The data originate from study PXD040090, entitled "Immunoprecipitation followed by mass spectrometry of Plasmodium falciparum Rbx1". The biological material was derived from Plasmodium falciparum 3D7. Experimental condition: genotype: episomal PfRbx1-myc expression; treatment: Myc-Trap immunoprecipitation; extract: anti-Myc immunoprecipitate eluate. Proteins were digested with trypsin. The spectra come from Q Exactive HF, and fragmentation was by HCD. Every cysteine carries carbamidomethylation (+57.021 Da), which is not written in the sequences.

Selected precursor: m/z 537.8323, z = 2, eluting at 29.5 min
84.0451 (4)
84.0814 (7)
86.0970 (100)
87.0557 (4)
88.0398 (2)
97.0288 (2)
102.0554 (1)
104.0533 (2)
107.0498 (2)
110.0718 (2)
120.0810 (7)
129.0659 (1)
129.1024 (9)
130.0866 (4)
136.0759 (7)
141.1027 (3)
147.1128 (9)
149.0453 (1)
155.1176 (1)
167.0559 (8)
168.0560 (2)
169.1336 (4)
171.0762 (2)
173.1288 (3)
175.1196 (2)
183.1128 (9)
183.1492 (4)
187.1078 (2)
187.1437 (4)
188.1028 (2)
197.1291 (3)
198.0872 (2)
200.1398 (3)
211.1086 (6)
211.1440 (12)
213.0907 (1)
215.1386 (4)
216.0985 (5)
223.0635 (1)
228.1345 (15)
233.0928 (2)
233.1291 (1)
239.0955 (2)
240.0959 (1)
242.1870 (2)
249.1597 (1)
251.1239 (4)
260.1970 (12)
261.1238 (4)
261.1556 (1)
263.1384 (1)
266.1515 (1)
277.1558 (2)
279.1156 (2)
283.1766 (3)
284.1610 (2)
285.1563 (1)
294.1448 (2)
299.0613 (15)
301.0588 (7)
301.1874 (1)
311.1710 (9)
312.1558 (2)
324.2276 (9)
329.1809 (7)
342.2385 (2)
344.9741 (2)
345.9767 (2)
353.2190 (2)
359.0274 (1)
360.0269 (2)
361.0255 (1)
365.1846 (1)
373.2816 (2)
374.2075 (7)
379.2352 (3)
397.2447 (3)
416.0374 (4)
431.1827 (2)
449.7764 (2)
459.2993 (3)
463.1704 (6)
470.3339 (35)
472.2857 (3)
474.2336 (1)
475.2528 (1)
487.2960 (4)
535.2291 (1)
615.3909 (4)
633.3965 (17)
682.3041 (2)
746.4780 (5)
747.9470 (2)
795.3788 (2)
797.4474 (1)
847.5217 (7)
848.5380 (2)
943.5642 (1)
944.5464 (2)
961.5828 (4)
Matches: {"INTIYPLLK": "99%"}
Modifications: none
Chemical formula: C52H87N11O13
Monoisotopic mass: 1073.6485 Da
Precursor mass error: +1.5 ppm
Share of listed intensity explained: 67%
Cleavages seen: 7 of 8
From protein: Coatomer subunit delta (PF3D7_1134800, Q8II16)
Taxon: Plasmodium falciparum
Order taken from the database: I1-N2
Identified fragments: 147.1128 y(1) +K, 260.1970 y(2) +L, 373.2816 y(3) +L, 470.3339 y(4) +P, 633.3965 y(5) +Y, 746.4780 y(6) +I, 847.5217 y(7) +T, 228.1345 b(2) +IN, 329.1809 b(3) +T, 129.1024 y(1)-18, 130.0866 y(1)-17, 242.1870 y(2)-18, 943.5642 y(8)-18, 944.5464 y(8)-17, 472.2857 y(8)-18^2, 211.1086 b(2)-17, 311.1710 b(3)-18, 312.1558 b(3)-17, 200.1398 a(2), 301.1874 a(3), 183.1492 int PL-28, 187.1437 int TI-28, 188.1028 int NT-28, 197.1291 int TI-18, 198.0872 int NT-18, 211.1440 int PL, 215.1386 int TI, 216.0985 int NT, 233.1291 int YP-28, 249.1597 int IY-28, 261.1238 int YP, 277.1558 int IY, 324.2276 int PLL, 374.2075 int IYP, 475.2528 int TIYP, 84.0814 imm K-17, 86.0970 imm L/I, 87.0557 imm N, 136.0759 imm Y